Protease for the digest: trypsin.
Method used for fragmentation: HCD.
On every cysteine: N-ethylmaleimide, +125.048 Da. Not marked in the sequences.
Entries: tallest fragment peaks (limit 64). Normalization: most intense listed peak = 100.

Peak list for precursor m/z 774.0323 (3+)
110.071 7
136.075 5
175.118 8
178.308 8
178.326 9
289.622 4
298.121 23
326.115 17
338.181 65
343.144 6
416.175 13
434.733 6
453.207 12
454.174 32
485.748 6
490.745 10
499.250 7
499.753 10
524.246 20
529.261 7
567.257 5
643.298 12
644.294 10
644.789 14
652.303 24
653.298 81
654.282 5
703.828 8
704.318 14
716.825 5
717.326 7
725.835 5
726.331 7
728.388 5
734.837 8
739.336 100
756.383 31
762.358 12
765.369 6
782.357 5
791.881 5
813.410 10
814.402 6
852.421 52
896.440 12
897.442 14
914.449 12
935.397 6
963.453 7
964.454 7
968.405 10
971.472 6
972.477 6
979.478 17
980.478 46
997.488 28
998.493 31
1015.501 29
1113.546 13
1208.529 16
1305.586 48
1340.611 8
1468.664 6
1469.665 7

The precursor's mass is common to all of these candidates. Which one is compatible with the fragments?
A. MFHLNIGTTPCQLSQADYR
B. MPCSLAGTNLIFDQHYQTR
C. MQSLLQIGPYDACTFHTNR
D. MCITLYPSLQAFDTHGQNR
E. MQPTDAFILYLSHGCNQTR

A - MFHLNIGTTPCQLSQADYR. Matching b and y ions: 23 for A, 1 for B, 1 for C, 1 for D and 3 for E.

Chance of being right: 0.99
Interpreted peaks: 110.07 (imm(H)), 136.08 (imm(Y)), 175.12 (y1), 298.12 (int(PC-28)), 326.12 (int(PC)), 338.18 (y2), 416.18 (b3), 453.21 (y3), 454.17 (int(PCQ)), 490.75 (y8(2+)), 499.25 (b9-18(2+)), 524.25 (y4), 529.26 (b4), 567.26 (int(PCQL)), 643.30 (b5), 644.29 (y10-18(2+)), 644.79 (y10-17(2+)), 652.30 (y5), 653.30 (y10(2+)), 703.83 (y11(2+)), 725.84 (b12-18(2+)), 726.33 (b12-17(2+)), 728.39 (a6), 734.84 (b12(2+)), 739.34 (y6), 756.38 (b6), 813.41 (b7), 852.42 (y7), 896.44 (b8-18), 897.44 (b8-18 isotope), 914.45 (b8), 963.45 (y8-17), 964.45 (y8-17 isotope), 980.48 (y8), 997.49 (b9-18), 998.49 (b9-18 isotope), 1015.50 (b9), 1208.53 (y9), 1305.59 (y10), 1340.61 (b11), 1468.66 (b12), 1469.67 (b12 isotope)